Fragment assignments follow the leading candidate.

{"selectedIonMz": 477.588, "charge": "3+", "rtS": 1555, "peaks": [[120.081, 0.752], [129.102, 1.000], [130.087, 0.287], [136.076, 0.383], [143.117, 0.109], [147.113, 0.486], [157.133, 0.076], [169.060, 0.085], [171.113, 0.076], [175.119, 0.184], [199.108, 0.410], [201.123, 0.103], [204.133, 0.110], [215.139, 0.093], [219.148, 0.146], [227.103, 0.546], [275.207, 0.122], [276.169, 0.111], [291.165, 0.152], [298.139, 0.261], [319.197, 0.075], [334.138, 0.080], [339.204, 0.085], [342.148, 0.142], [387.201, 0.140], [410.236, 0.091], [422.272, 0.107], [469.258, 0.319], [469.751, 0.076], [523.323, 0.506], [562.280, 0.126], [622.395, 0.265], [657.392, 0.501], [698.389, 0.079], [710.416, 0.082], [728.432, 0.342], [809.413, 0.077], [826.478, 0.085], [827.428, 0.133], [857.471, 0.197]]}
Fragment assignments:
y1-H2O+	129.102
y1+	147.113
y1-NH3+	130.087
y3+	291.165
y6+	562.280
y2+	204.133
Best match: EKQEQLLDGVSGK
Match probability: 0.90
Close rivals: nothing close
Modifications: none | Molecular formula: C60H103N17O23 | Calculated monoisotopic mass: 1429.7413 Da | Share of listed intensity explained: 24% | Backbone bonds with an ion: 4 of 12 | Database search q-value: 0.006
Likely co-fragmented peptide: EGFVTFKK [z=2] - y2+ 275.207, b3+ 334.138, y4+ 523.323, y5+ 622.395, y7+ 826.478

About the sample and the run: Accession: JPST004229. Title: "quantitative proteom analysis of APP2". The sample comes from Arabidopsis thaliana. Proteins were subjected to digestion with trypsin. Instrument: Orbitrap Exploris 480, HCD.